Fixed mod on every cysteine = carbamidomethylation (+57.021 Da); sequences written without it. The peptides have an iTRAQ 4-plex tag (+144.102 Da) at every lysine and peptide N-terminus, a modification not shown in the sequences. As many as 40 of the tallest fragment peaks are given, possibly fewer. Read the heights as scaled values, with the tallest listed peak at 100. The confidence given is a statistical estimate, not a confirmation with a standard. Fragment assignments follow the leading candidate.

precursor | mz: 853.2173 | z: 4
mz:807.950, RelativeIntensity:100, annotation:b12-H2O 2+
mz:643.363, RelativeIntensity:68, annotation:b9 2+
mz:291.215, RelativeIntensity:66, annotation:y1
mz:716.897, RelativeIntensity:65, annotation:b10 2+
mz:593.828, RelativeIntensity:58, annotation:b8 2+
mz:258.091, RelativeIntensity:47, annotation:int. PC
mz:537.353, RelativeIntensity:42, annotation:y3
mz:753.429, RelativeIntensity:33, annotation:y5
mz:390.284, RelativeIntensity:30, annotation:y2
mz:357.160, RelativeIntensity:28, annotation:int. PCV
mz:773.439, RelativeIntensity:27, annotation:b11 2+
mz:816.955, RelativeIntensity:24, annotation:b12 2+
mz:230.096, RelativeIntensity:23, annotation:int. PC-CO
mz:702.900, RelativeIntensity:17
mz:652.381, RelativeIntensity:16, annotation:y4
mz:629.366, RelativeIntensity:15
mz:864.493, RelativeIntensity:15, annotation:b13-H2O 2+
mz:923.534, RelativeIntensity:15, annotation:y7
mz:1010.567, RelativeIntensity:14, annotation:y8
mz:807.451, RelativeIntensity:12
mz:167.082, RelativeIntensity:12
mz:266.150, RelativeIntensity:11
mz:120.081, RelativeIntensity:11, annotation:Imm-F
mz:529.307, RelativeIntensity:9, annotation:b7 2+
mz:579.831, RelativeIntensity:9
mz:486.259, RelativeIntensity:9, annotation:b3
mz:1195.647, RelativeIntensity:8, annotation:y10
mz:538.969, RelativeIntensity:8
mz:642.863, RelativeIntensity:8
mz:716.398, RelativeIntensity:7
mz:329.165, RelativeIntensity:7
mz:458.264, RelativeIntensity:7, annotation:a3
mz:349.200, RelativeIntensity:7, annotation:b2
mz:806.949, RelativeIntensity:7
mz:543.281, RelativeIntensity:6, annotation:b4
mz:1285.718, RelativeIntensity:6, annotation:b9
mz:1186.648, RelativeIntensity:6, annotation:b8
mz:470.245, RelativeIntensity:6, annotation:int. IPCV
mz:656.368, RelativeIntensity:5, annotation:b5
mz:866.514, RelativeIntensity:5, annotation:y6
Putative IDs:
  GFHGIKEEVFLSIPCVLGQSGITDFVK | near certain
Matched intensity: 87%
Bonds covered: 19 of 26
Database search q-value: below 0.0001
Order not fixed by the main ion series: G1-F2, K6-E7, I13-L17, G18-Q19

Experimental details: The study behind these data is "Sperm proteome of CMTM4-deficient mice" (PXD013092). The material is from Mus musculus. Sample details: material: sperm; itraq mix: Cmtm4 knockout and wild type. The protease used was trypsin. Analysis was carried out on Q Exactive.